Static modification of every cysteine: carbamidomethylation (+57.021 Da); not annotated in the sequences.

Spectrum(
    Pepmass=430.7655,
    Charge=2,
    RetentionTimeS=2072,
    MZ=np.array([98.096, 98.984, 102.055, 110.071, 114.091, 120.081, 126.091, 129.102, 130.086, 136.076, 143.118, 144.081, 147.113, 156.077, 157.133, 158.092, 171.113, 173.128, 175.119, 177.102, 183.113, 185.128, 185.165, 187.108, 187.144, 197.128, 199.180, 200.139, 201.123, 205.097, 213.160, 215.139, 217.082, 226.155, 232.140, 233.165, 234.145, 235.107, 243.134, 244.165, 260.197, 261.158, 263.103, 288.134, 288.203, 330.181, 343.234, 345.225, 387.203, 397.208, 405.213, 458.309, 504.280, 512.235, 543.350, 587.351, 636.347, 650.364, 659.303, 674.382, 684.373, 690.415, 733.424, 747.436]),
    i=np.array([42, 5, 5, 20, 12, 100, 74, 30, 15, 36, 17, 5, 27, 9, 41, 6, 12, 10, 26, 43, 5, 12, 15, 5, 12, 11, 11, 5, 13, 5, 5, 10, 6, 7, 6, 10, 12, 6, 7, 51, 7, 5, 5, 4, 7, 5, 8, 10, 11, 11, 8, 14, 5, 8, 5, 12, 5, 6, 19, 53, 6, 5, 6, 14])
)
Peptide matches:
* LGFTVVPK (confidence 99%)
PTMs: none | Formula: C42H69N9O10 | Precursor mass error: -0.3 ppm | Intensity explained: 30% | Backbone bonds with an ion: 6 of 7 | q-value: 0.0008 | Precursor neutral mass: 859.516 Da | Order taken from the database: T4-V5
Identified fragments: immonium F 120.08, y1-H2O 129.10, y1-NH3 130.09, a2 143.12, y1 147.11, b2 171.11, y2-H2O 226.16, y2 244.17, y3 343.23, int GFTV 405.21, y5 543.35, y6 690.42, y7 747.44

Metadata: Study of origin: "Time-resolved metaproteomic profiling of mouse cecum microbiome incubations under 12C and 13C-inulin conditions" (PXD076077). Proteins were digested with trypsin. Recorded with HCD fragmentation (instrument: Orbitrap Fusion).